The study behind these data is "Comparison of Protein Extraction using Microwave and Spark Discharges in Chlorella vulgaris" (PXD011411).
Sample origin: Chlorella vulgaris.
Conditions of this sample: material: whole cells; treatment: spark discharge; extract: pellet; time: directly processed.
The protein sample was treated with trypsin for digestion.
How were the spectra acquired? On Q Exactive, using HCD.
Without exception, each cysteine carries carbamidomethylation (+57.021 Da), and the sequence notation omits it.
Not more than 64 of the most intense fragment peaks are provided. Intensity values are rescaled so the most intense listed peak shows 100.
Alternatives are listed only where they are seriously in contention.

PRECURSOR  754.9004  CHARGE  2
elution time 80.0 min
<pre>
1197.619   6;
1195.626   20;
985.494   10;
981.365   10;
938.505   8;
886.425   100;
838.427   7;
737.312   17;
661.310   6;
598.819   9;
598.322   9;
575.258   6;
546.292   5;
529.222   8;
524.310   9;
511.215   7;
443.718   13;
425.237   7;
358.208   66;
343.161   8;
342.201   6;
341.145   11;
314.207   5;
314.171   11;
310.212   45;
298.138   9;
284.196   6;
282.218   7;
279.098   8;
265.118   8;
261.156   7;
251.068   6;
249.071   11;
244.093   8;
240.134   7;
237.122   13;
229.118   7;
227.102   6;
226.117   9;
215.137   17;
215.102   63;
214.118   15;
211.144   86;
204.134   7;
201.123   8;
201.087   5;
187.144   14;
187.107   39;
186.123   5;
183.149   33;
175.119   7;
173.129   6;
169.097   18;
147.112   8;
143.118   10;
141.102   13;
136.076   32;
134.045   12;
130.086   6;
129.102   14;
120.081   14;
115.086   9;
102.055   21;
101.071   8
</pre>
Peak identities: -
Best candidate: unknown
Measured neutral mass: 1507.786 Da